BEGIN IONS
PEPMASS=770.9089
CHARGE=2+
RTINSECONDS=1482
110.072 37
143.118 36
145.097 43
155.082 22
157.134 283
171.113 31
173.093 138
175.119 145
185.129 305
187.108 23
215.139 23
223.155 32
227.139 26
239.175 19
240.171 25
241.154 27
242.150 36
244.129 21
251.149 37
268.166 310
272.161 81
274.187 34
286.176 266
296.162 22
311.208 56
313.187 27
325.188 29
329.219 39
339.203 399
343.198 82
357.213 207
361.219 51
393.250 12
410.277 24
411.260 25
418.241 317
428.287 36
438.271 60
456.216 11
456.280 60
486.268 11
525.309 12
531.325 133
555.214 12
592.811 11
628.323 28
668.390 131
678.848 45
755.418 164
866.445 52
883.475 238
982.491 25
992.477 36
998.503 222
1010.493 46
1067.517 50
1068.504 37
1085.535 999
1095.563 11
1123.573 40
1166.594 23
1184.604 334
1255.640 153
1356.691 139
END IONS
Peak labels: 175.119 y_1 +R, 274.187 y_2 +V, 361.219 y_3 +S, 418.241 y_4 +G, 531.325 y_5 +I, 668.390 y_6 +H, 755.418 y_7 +S, 883.475 y_8 +Q, 998.503 y_9 +D, 1085.535 y_10 +S, 1184.604 y_11 +V, 592.811 y_11(2+), 1255.640 y_12 +A, 628.323 y_12(2+), 1356.691 y_13 +T, 678.848 y_13(2+), 185.129 b_2 +AL, 286.176 b_3 +T, 357.213 b_4 +A, 456.280 b_5 +V, 1010.493 b_10, 1123.573 b_11 +I, 866.445 y_8-17, 1067.517 y_10-18, 1068.504 y_10-17, 1166.594 y_11-18, 268.166 b_3-18, 339.203 b_4-18, 438.271 b_5-18, 525.309 b_6-18, 992.477 b_10-18, 157.134 a_2, 329.219 a_4, 428.287 a_5, 982.491 a_10, 143.118 int AV-28, 145.097 int TA-28, 155.082 int TA-18, 171.113 int AV, 173.093 int TA, 187.108 int VS, 215.139 int LT, 223.155 int HI-28, 244.129 int GSV, 251.149 int HI, 272.161 int TAV, 110.072 imm H
Call: ALTAVSDQSHIGSVR
Reliability: 99%
Modified residues: none
Mass error: +1.8 ppm
Matched intensity: 93%
Bond coverage: 13 of 14
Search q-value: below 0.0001
Precursor neutral mass: 1539.803 Da
Order not fixed by the main ion series: A1-L2

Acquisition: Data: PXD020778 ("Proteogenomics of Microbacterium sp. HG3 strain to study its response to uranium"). Sampled organism(s): Microbacterium sp. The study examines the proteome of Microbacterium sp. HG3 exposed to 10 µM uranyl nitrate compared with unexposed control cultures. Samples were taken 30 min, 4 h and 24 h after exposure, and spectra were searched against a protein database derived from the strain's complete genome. Sample details: strain: HG3. The proteins underwent trypsin digestion. Recorded on Q Exactive HF.